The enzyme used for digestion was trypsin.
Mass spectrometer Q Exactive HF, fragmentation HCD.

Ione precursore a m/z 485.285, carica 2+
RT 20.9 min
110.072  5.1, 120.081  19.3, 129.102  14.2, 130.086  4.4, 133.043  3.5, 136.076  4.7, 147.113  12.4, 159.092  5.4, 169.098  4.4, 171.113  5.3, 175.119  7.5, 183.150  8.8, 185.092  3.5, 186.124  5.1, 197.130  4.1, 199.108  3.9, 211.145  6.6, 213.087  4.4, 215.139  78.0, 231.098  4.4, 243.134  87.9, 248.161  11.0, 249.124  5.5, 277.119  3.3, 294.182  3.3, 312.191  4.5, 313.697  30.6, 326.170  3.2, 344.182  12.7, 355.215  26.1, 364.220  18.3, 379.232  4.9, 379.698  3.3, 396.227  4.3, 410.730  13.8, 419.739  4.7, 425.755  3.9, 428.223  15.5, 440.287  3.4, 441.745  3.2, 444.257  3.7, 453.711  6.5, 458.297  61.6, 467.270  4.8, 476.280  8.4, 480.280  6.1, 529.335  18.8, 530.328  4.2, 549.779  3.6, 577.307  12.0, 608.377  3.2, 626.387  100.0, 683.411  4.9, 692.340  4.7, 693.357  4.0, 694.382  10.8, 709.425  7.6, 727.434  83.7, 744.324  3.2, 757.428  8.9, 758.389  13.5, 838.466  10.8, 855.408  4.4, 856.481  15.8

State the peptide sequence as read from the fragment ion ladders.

With m/z 485.285 and charge 2+, the precursor has a neutral mass of 968.555 Da.

y series from the C-terminal end, starting value H2O + H+ (19.018):
y1 147.113: +128.095 = K
y2 248.161: +101.048 = T
y4 458.297: +210.136 = a gap that may be L/I + P (this step gives no order)
y5 529.335: +71.038 = A
y6 626.387: +97.052 = P
y7 727.434: +101.047 = T
y8 856.481: +129.047 = E
The whole peptide (MH+) lies 113.08 above the last y ion, matching L/I

From a start of one proton (1.007), the b ions read from the N-terminal end:
b2 243.134: +242.127 = a gap that may be E + L/I, or K + N (this step gives no order)
b3 344.182: +101.048 = T

The steps fix LETPA(210.136 Da)TK, where a mass stands for residues that they leave open. Each L may be isoleucine.

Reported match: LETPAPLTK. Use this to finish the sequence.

PL accounts for the 210.136 gap (calc. 210.137).
Peptide mass: 968.554 Da (calculated).

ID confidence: near certain, 99%
Annotation: y6 at 626.39, b2 at 243.13, y7 at 727.43, a2 at 215.14, y4 at 458.30, y6++ at 313.70, y7-H2O++ at 355.22, y5 at 529.34, y7++ at 364.22, y8 at 856.48, y1-H2O at 129.10, b3 at 344.18, y1 at 147.11, y2 at 248.16, y8-H2O at 838.47, int PL-CO at 183.15, precursor-H2O++ at 476.28, y7-H2O at 709.43, int PL at 211.15, int PAPLT at 480.28, int TP-CO at 171.11, int PAPL at 379.23, y8-H2O++ at 419.74, int PLT at 312.19, y1-NH3 at 130.09, int PA at 169.10, int ET-H2O at 213.09, int ET at 231.10, int TP at 199.11, y4-H2O at 440.29, int PLT-H2O at 294.18, y6-H2O at 608.38, b3-H2O at 326.17